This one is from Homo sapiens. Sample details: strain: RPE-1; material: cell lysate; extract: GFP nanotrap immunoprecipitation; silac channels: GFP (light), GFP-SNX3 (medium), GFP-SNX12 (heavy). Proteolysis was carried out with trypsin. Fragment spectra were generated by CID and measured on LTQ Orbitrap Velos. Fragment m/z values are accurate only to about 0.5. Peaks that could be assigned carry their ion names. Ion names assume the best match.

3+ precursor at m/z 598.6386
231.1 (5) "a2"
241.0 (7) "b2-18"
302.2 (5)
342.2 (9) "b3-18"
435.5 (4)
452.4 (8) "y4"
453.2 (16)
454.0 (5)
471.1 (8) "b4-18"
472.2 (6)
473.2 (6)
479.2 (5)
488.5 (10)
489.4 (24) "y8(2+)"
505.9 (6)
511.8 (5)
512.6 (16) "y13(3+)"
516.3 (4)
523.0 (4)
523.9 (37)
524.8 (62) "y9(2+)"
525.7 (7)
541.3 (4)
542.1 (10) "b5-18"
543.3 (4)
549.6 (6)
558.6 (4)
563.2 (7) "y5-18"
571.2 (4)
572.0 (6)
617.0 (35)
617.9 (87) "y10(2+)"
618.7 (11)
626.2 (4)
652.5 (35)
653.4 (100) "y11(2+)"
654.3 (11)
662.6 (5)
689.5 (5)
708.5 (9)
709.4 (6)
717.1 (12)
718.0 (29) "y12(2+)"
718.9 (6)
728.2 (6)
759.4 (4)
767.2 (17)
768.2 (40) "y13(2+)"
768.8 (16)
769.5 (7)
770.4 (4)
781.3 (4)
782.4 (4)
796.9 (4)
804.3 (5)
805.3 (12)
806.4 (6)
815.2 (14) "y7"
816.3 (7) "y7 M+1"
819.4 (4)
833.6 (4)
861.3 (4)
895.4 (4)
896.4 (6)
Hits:
- EETEAWAR[+6.0201]PHESLAR[+6.0201] - 0.99
Modifications: a heavy SILAC label on R8 and a heavy SILAC label on R15
Monoisotopic mass: 1792.8895 Da
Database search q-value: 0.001
From protein: Polyamine deacetylase HDAC10 (HDAC10, Q969S8)
Protein's organism: Homo sapiens
Order not fixed by the main ion series: P9-E11, S12-R15